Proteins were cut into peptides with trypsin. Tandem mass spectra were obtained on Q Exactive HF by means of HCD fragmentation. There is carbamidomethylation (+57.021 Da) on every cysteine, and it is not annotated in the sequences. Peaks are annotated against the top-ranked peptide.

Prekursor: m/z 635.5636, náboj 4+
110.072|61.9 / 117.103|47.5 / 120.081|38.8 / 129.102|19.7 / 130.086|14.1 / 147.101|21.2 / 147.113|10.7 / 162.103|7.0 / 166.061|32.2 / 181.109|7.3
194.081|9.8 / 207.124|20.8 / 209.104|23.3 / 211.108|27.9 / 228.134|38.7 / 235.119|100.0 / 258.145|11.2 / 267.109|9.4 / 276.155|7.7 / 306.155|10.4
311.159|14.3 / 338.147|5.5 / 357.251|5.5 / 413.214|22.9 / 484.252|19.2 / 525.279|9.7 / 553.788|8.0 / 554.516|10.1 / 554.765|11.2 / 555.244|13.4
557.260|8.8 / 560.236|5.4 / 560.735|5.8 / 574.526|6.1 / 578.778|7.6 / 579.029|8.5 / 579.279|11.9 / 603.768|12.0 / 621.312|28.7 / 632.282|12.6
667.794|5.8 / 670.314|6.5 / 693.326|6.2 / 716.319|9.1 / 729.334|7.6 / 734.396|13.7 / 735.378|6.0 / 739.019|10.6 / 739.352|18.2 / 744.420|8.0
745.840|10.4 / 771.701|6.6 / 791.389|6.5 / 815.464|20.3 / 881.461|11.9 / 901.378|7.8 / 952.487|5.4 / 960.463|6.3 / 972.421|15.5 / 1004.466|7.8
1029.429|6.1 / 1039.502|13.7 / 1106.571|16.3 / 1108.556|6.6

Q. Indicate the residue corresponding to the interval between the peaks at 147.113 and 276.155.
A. The gap comes to 129.042. The residue that fits is glutamate (E), residue mass 129.043.

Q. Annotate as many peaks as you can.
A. PH internal (235.119), imm(H) (110.072), imm(F) (120.081), b2 (228.134), y5 (621.312), b2-NH3 (211.108), HA internal (209.104), y3 (413.214), PH-CO internal (207.124), y1-H2O (129.102), y4 (484.252), y21(3+) 13C (739.352), y10 (1106.571), y5(2+) (311.159), y1-NH3 (130.086), y6 (734.396), y20(2+) (1039.502), y22(4+) 13C2 (579.279), y7 (881.461), y2-H2O (258.145), y21(4+) 13C (554.765), y1 (147.113), y21(3+) (739.019), PHA internal (306.155), b15(2+) (745.840), y21(4+) (554.516), y9(2+) (525.279), HE internal (267.109), y22(4+) 13C (579.029), y10(2+) (553.788), y2 (276.155), y22(4+) (578.778), HA-CO internal (181.109), y20(3+) (693.326), AHE internal (338.147)

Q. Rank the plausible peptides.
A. {"VQPHATMGRPDGAN[+0.9840]GPAFLHAHEK": 0.85}